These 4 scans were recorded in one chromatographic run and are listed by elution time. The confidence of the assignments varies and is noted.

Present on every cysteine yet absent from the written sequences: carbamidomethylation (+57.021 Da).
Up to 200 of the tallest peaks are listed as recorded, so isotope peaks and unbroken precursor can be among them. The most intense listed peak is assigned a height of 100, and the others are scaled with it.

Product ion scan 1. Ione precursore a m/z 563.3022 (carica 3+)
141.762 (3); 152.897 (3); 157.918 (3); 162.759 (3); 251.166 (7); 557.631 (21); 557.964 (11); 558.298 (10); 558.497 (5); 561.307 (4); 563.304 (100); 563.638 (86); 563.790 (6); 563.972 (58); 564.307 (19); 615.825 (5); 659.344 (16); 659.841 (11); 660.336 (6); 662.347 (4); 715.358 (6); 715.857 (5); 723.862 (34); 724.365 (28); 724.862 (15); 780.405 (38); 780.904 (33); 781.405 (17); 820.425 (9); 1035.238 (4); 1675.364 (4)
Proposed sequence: no reliable match

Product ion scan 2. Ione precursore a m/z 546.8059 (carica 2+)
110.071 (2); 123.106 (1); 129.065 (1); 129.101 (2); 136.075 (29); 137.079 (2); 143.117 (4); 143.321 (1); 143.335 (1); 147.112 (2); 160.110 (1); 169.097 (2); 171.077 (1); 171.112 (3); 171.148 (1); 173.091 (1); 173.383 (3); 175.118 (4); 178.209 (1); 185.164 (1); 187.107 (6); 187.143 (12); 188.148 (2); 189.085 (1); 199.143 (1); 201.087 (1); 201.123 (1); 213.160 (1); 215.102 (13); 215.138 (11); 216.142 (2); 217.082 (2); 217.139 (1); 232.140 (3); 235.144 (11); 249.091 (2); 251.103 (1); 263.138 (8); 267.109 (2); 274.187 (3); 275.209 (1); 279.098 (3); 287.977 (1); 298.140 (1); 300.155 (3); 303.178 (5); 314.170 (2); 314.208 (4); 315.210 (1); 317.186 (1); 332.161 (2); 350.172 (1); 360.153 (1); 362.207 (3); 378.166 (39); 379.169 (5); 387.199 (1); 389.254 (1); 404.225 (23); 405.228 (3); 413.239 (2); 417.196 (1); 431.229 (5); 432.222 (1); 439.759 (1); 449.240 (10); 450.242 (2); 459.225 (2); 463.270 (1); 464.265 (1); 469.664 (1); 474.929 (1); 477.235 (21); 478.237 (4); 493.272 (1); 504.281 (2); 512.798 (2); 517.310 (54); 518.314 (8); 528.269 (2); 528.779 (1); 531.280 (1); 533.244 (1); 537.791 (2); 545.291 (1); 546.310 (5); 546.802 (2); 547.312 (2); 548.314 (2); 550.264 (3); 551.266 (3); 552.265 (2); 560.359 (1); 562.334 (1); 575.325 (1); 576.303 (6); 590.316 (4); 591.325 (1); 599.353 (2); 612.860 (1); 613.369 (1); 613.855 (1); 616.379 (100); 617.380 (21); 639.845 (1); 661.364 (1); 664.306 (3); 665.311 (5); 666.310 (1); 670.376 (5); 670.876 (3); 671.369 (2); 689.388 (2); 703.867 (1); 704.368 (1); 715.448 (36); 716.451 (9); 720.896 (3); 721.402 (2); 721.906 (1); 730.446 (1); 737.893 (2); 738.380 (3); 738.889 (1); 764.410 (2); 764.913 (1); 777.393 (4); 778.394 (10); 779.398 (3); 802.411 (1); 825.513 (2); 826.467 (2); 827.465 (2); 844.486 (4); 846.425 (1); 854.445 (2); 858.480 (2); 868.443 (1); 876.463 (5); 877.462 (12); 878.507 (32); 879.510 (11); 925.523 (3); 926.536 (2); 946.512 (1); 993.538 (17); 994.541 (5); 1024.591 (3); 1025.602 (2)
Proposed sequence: no confident match
A peptide near this m/z would explain some peaks: TLVINPYDR/2 at m/z 545.80, with y1 175.12, b2 215.14, b3 314.21, y4 550.26, y5 664.31, y6 777.39, y7 876.46

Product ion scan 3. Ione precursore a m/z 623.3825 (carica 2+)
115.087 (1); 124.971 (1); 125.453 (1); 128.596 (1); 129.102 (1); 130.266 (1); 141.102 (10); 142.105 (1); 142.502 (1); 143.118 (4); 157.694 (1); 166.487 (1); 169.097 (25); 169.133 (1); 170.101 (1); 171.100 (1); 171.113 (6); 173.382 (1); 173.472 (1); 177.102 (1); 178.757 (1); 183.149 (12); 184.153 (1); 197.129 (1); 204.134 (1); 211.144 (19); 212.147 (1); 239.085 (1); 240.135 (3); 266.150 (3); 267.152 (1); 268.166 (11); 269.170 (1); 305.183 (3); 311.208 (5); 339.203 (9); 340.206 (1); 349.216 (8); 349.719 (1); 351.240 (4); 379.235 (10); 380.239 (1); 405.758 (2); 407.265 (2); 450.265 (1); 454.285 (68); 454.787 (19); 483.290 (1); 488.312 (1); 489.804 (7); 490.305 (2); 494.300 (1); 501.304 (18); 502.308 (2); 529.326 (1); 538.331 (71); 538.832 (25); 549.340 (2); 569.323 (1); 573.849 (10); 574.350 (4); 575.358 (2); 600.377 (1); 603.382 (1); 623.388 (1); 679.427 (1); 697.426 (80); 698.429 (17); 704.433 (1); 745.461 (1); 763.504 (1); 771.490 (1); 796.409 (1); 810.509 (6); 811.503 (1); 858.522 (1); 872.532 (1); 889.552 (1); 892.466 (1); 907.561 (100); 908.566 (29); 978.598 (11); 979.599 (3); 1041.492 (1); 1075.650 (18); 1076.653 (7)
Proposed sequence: not identified

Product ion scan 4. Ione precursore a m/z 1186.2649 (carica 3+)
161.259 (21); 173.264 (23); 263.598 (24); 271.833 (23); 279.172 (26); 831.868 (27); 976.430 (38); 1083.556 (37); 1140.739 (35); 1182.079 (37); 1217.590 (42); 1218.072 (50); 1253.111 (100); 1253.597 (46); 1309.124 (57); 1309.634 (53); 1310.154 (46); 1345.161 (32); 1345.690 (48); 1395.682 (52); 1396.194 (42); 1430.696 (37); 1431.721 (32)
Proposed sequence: unknown

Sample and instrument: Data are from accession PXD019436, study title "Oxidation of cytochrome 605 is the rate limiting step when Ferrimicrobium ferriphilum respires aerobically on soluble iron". Taxonomy: Ferrimicrobium acidiphilum DSM 19497. Sample details: strain: DSM 19497; material: cells. The digesting enzyme was trypsin. The mass spectrometer used was Orbitrap Fusion, with HCD as the fragmentation method.